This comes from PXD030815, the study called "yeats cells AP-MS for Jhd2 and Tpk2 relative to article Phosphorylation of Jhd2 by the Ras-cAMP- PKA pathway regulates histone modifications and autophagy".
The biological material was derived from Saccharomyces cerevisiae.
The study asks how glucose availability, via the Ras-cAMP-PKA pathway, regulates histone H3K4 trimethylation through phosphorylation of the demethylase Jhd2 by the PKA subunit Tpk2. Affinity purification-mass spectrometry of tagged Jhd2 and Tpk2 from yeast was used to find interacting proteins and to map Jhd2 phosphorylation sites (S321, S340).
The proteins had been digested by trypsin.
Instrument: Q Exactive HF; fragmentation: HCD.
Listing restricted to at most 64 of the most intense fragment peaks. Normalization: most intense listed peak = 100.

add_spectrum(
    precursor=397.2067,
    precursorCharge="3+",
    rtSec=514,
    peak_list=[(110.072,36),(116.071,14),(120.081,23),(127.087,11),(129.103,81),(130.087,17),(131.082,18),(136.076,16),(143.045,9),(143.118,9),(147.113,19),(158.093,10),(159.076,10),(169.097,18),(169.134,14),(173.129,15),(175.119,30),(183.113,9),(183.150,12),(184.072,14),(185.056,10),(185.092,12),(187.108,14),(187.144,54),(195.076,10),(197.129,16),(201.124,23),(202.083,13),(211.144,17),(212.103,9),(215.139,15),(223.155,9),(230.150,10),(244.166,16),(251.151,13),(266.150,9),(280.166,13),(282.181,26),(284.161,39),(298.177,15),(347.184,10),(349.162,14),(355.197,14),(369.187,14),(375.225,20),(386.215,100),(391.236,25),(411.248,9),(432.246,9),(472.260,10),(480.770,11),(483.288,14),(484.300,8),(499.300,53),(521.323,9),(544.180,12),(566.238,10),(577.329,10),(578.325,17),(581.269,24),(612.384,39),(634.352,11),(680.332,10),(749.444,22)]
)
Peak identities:
mz,ion
110.072,immonium H
158.093,y1-NH3
175.119,y1
202.083,a2
349.162,PNH internal
369.187,y3-NH3
375.225,y6^2
386.215,y3
432.246,y7^2
472.260,y8-NH3^2
480.770,y8^2
499.300,y4
612.384,y5
749.444,y6
Best hit: NDPNHILPNR, 0.99
PTMs: none; Molecular formula: C50H80N18O16; Error: -1.4 ppm; Intensity explained: 32%; Backbone bonds with an ion: 7 of 9; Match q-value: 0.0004